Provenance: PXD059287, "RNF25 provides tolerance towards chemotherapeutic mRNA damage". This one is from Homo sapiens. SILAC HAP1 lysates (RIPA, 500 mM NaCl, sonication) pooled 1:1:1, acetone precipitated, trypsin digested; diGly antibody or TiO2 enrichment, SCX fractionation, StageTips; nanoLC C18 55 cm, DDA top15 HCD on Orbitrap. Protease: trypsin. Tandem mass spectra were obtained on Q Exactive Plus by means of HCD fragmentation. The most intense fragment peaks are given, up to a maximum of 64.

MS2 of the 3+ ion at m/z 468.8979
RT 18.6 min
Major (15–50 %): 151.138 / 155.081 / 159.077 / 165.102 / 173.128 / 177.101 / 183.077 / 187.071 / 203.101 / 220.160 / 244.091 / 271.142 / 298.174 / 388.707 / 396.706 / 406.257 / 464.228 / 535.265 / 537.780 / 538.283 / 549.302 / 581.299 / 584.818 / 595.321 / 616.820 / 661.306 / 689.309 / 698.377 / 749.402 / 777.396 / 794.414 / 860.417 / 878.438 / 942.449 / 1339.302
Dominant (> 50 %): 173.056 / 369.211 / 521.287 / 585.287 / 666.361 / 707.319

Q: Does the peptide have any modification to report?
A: Yes, specifically a SILAC label on K5, oxidation on M12 and a SILAC label on K13.

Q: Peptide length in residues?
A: Number of residues: 13.

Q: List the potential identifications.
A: GDASK[Label:2H(4)]EDIDTAM[Oxidation]K[Label:2H(4)]
Conf.: 0.99

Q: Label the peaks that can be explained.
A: 151.138 -> y1, 298.174 -> y2, 369.211 -> y3, 585.287 -> y5, 698.377 -> y6, 942.449 -> y8, 537.780 -> y9(2+), 581.299 -> y10(2+), 616.820 -> y11(2+), 173.056 -> b2, 244.091 -> b3, 707.319 -> b7, 406.257 -> y4-CH4SO, 521.287 -> y5-CH4SO, 749.402 -> y7-CH4SO, 878.438 -> y8-CH4SO, 549.302 -> y10-CH4SO(2+), 584.818 -> y11-CH4SO(2+), 689.309 -> b7-H2O, 159.077 -> int. AS, 187.071 -> int. DA, 220.160 -> int. SK[Label:2H(4)], 464.228 -> int. SK[Label:2H(4)]ED, 538.283 -> y9(2+) iso1

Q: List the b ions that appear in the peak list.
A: b2, b3 and b7.

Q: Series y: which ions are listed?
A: y1, y2, y3, y5, y6, y8, y9, y10 and y11.

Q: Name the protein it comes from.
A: Hydroxyacyl-coenzyme A dehydrogenase, mitochondrial (HADH, Q16836), residues 237 to 249.

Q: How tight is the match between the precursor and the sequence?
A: From the calculated m/z, 468.8969, an error of +2.0 ppm follows.